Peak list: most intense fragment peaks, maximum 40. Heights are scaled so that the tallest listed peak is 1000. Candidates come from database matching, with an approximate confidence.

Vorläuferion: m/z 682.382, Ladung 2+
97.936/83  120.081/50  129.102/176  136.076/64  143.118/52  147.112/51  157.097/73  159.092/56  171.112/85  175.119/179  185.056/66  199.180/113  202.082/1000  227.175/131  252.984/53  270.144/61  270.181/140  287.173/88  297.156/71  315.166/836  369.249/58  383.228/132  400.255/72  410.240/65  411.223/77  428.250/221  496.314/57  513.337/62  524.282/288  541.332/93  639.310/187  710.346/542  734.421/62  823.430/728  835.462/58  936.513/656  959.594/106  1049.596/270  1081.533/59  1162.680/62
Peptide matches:
1) SNLLLLADSVYR (confidence 99%)
Modifications: none
Chemical formula: C61H102N16O19
Calculated mass: 1362.7507 Da
Source protein: Protein DD3-3 (NEMVEDRAFT_v1g239646, A7RNS1)
Residues: 464-475
Order not fixed by the main ion series: S1-N2, S9-Y11
Peak labels: 175.12 [y1], 524.28 [y4], 639.31 [y5], 710.35 [y6], 823.43 [y7], 936.51 [y8], 1049.60 [y9], 1162.68 [y10], 202.08 [b2], 315.17 [b3], 428.25 [b4], 541.33 [b5], 185.06 [b2-NH3], 297.16 [b3-H2O], 410.24 [b4-H2O], 411.22 [b4-NH3], 287.17 [a3], 400.26 [a4], 513.34 [a5], 199.18 [LL-CO internal], 227.18 [LL internal], 136.08 [imm(Y)]

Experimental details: Source species: Nematostella vectensis. The protease here was trypsin. The measurements used Q Exactive as the mass spectrometer and HCD for fragmentation.